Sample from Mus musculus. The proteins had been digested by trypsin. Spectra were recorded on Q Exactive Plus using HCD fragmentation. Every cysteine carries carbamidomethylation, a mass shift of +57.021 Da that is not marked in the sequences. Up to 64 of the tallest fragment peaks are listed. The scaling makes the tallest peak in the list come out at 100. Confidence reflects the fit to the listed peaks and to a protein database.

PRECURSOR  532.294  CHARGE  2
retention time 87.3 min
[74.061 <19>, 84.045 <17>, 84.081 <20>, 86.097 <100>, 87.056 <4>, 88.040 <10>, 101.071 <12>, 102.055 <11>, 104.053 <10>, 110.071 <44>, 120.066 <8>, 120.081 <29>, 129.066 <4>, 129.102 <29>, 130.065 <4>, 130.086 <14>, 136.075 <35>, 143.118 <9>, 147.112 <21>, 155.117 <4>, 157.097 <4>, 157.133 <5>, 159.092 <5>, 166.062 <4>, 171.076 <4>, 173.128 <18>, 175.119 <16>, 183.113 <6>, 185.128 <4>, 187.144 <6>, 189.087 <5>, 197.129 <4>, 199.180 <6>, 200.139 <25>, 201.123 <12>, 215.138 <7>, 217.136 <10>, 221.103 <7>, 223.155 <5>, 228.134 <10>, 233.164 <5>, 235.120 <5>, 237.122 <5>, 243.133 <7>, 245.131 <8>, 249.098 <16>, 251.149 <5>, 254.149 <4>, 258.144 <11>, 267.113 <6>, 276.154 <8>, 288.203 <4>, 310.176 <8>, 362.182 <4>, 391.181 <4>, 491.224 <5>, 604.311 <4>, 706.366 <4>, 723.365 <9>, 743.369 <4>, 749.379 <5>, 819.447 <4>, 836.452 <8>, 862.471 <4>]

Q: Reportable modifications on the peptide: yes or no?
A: Yes, the peptide has cyclisation to pyroglutamate on the N-terminus.

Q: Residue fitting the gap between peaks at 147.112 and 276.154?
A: The gap comes to 129.042. The residue that fits is glutamate (E), residue mass 129.043.

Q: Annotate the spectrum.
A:
147.112	y1+
276.154	y2+
249.098	b2+
362.182	b3+
491.224	b4+
604.311	b5+
129.102	y1-H2O+
130.086	y1-NH3+
258.144	y2-H2O+
84.045	a1+
221.103	a2+
84.081	K-NH3 immonium
86.097	L/I immonium
101.071	Q immonium
102.055	E immonium
110.071	H immonium

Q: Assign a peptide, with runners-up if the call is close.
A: [Gln->pyro-Glu]-QHIELALEK (confidence 99%)

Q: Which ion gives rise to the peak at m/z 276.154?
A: m/z 276.154 is due to y2+, that is, the last 2 residues (EK), charge 1+.

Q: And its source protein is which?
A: MICOS complex subunit Mic60 (Immt, Q8CAQ8), residues 427 to 435.

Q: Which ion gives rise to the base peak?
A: m/z 86.097 is assigned as L/I immonium, that is, the immonium ion of leucine or isoleucine.

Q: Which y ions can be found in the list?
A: y1 and y2.